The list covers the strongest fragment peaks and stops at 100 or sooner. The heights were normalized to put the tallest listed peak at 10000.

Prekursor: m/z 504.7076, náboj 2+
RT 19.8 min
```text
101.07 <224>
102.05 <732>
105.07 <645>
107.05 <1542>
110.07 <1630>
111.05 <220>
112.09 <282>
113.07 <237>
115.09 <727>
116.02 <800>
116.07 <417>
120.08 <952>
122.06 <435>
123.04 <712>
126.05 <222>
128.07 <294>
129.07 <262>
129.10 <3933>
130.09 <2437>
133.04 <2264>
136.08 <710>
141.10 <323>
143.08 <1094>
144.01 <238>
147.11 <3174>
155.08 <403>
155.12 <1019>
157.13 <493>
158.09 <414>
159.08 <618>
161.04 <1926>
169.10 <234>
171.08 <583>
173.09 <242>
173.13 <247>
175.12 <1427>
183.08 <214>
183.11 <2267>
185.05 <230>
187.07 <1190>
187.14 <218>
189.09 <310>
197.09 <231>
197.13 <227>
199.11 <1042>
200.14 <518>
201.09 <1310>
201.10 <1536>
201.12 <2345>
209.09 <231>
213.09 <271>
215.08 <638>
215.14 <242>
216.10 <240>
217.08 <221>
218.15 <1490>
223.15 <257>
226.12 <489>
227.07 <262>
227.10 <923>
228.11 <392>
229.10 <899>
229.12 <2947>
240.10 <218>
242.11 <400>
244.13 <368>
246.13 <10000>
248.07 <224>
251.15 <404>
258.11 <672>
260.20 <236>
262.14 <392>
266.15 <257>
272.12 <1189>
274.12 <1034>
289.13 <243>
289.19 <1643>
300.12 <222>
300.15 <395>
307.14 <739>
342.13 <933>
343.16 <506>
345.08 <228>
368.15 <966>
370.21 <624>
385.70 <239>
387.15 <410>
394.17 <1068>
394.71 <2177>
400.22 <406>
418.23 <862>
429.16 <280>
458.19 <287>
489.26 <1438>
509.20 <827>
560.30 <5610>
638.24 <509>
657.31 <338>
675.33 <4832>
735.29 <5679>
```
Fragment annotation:
- imm E, 102.05
- y1-H2O, 129.10
- y1-NH3, 130.09
- a1, 133.04
- y1, 147.11
- a2, 246.13
- b2, 274.12
- y2-H2O, 289.13
- y2, 307.14
- internal PED, 342.13
- y6++, 368.15
- y3, 394.17
- internal PEDS, 429.16
- y4, 509.20
- y5, 638.24
- y6, 735.29
Likeliest peptide: C[Carbamidomethyl]IPEDSC[Carbamidomethyl]K (prob. 0.99)
Modified residues: carbamidomethylation on C1 and carbamidomethylation on C7
Molecular formula: C39H65N11O16S2
Monoisotopic mass: 1007.4052 Da
Mass error: -4.5 ppm

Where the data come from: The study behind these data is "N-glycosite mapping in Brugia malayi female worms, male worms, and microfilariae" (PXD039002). Sampled organism(s): Brugia malayi. Recorded for this sample: material: microfilariae; time: microfilariae; treatment: PNGase F deglycosylation in 18O water; extract: total tryptic peptides (no enrichment). The peptides result from digestion with trypsin. How were the spectra acquired? On Q Exactive, using HCD.